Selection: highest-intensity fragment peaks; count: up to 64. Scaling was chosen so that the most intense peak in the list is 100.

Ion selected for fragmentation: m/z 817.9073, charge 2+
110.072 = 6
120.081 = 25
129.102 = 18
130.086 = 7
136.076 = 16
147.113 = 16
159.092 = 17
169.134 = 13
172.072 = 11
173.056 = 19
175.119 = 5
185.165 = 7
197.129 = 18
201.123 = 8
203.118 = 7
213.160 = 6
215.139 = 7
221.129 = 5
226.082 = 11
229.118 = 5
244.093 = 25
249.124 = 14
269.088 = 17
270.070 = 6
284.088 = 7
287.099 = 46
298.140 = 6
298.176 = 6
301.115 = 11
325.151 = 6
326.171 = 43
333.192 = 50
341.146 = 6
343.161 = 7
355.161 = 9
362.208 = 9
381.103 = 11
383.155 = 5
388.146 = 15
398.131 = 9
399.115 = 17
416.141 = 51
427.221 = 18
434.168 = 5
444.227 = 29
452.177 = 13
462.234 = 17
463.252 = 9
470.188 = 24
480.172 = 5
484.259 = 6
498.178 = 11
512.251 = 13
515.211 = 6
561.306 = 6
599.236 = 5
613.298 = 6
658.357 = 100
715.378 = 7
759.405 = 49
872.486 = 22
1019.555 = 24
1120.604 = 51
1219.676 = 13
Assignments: 147.11 is y1, 333.19 is y2, 462.23 is y3, 561.31 is y4, 658.36 is y5, 759.41 is y6, 872.49 is y7, 1019.56 is y8, 1120.60 is y9, 1219.68 is y10, 173.06 is b2, 287.10 is b3, 416.14 is b4, 515.21 is b5, 129.10 is y1-H2O, 130.09 is y1-NH3, 444.23 is y3-H2O, 269.09 is b3-H2O, 270.07 is b3-NH3, 398.13 is b4-H2O, 399.12 is b4-NH3, 498.18 is b5-NH3, 599.24 is b6-NH3, 388.15 is a4, 169.13 is PV-CO internal, 172.07 is GN internal, 197.13 is PV internal, 201.12 is VT internal, 215.14 is IT internal, 221.13 is TF-CO internal, 226.08 is NE-H2O internal, 229.12 is EV internal, 244.09 is NE internal, 249.12 is TF internal, 298.18 is TPV internal, 301.12 is GNE internal, 325.15 is NEV-H2O internal, 326.17 is PVE internal, 343.16 is NEV internal, 362.21 is TFI internal, 427.22 is TPVE internal, 463.25 is TFIT internal, 512.25 is PVEW internal, 120.08 is immonium F, 159.09 is immonium W
Call: DGNEVTFITPVEWK
Confidence: confident
Elemental formula: C75H111N17O24
Theoretical neutral mass: 1633.7988 Da
Explained intensity: 85%
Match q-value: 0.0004
Measured neutral mass: 1633.800 Da

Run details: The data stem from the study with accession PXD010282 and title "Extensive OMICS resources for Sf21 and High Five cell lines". The study covers Spodoptera frugiperda and Trichoplusia ni. Recorded for this sample: strain: Sf21; material: cells; extract: tryptic peptides, high pH reversed-phase prefractionated; method: MaxQuant Andromeda peak list, HCD FTMS. The protease used was trypsin. Fragments with a clear isotope pattern were recalculated as singly charged ions.